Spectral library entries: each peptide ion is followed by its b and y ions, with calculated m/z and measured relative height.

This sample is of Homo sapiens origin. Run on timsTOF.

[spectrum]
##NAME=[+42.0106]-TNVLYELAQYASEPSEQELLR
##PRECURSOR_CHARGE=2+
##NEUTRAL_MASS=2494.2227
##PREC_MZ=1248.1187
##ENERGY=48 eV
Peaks
mass_to_charge=470.261; I=62; assignment=b4
mass_to_charge=633.324; I=47; assignment=b5
mass_to_charge=658.388; I=88; assignment=y5
mass_to_charge=762.367; I=56; assignment=b6
mass_to_charge=874.463; I=69; assignment=y7
mass_to_charge=875.451; I=35; assignment=b7
mass_to_charge=946.488; I=47; assignment=b8
mass_to_charge=971.516; I=100; assignment=y8
mass_to_charge=1074.547; I=39; assignment=b9
mass_to_charge=1100.558; I=28; assignment=y9
mass_to_charge=1187.590; I=32; assignment=y10
mass_to_charge=1237.610; I=19; assignment=b10
mass_to_charge=1258.627; I=36; assignment=y11
mass_to_charge=1308.647; I=64; assignment=b11
mass_to_charge=1421.691; I=23; assignment=y12
mass_to_charge=1524.722; I=39; assignment=b13
mass_to_charge=1549.749; I=42; assignment=y13
mass_to_charge=1620.786; I=50; assignment=y14

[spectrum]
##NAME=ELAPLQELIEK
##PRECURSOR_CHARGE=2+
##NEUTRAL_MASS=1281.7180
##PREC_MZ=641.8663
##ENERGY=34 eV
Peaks
mass_to_charge=243.134; I=40; assignment=b2
mass_to_charge=276.155; I=15; assignment=y2
mass_to_charge=314.171; I=23; assignment=b3
mass_to_charge=389.239; I=6; assignment=y3
mass_to_charge=411.224; I=15; assignment=b4
mass_to_charge=502.324; I=39; assignment=y4
mass_to_charge=524.308; I=11; assignment=b5
mass_to_charge=631.366; I=42; assignment=y5
mass_to_charge=652.366; I=25; assignment=b6
mass_to_charge=759.425; I=91; assignment=y6
mass_to_charge=781.409; I=13; assignment=b7
mass_to_charge=872.509; I=48; assignment=y7
mass_to_charge=894.493; I=17; assignment=b8
mass_to_charge=969.562; I=100; assignment=y8
mass_to_charge=1007.577; I=9; assignment=b9
mass_to_charge=1040.599; I=49; assignment=y9
mass_to_charge=1136.620; I=15; assignment=b10
mass_to_charge=1153.683; I=6; assignment=y10

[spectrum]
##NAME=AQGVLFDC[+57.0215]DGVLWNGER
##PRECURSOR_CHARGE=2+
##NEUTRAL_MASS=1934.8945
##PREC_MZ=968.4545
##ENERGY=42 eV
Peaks
mass_to_charge=257.124; I=23; assignment=b3
mass_to_charge=356.193; I=17; assignment=b4
mass_to_charge=361.183; I=45; assignment=y3
mass_to_charge=469.277; I=30; assignment=b5
mass_to_charge=475.226; I=100; assignment=y4
mass_to_charge=616.345; I=55; assignment=b6
mass_to_charge=661.305; I=39; assignment=y5
mass_to_charge=731.372; I=15; assignment=b7
mass_to_charge=774.389; I=51; assignment=y6
mass_to_charge=891.403; I=27; assignment=b8
mass_to_charge=930.479; I=27; assignment=y8
mass_to_charge=1006.430; I=21; assignment=b9
mass_to_charge=1045.506; I=34; assignment=y9
mass_to_charge=1162.520; I=24; assignment=b11
mass_to_charge=1205.537; I=29; assignment=y10
mass_to_charge=1275.604; I=26; assignment=b12
mass_to_charge=1320.564; I=24; assignment=y11
mass_to_charge=1467.632; I=35; assignment=y12
mass_to_charge=1575.726; I=17; assignment=b14
mass_to_charge=1580.716; I=50; assignment=y13

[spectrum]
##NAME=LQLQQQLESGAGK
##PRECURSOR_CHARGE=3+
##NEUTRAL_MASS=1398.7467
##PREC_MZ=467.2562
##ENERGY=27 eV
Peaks
mass_to_charge=204.134; I=22; assignment=y2
mass_to_charge=242.150; I=15; assignment=b2
mass_to_charge=459.238; I=22; assignment=y9++
mass_to_charge=523.267; I=40; assignment=y10++
mass_to_charge=548.267; I=12; assignment=y6
mass_to_charge=579.809; I=100; assignment=y11++
mass_to_charge=643.839; I=25; assignment=y12++
mass_to_charge=981.536; I=9; assignment=b8